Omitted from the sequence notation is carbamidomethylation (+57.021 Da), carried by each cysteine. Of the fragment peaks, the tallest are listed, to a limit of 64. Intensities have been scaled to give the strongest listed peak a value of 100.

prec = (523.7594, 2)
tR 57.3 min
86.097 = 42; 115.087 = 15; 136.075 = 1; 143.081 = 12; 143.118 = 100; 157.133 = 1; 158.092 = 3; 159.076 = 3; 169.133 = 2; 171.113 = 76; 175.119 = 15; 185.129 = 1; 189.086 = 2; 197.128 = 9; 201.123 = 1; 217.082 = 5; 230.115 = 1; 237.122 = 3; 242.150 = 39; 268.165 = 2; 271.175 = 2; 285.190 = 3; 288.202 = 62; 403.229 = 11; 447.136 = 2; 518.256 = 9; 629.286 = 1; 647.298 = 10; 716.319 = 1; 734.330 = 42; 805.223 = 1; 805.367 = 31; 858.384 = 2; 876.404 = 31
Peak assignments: {"175.119": "y1 +R", "288.202": "y2 +L", "403.229": "y3 +D", "518.256": "y4 +D", "647.298": "y5 +E", "734.330": "y6 +S", "805.367": "y7 +A", "876.404": "y8 +A", "171.113": "b2 +GL", "242.150": "b3 +A", "158.092": "y1-NH3", "271.175": "y2-NH3", "629.286": "y5-H2O", "716.319": "y6-H2O", "143.118": "a2", "115.087": "int AA-CO", "143.081": "int AA", "157.133": "int LA-CO", "159.076": "int AS", "185.129": "int LA", "189.086": "int SE-CO", "217.082": "int SE", "230.115": "int AAS", "447.136": "int SEDD", "86.097": "immonium L/I"}
Assignment: GLAASEDDLR (confident)
PTMs: none
Matched intensity: 95%
Bond coverage: 8 of 9
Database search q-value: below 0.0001
Observed mass: 1045.504 Da

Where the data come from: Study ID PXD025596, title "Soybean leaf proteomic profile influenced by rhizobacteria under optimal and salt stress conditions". The sample under study is from Glycine max. Recorded for this sample: material: leaf; setting: growth chamber, vermiculite; time: 28 days after planting. Protease for the digest: trypsin. Acquisition instrument: Q Exactive HF.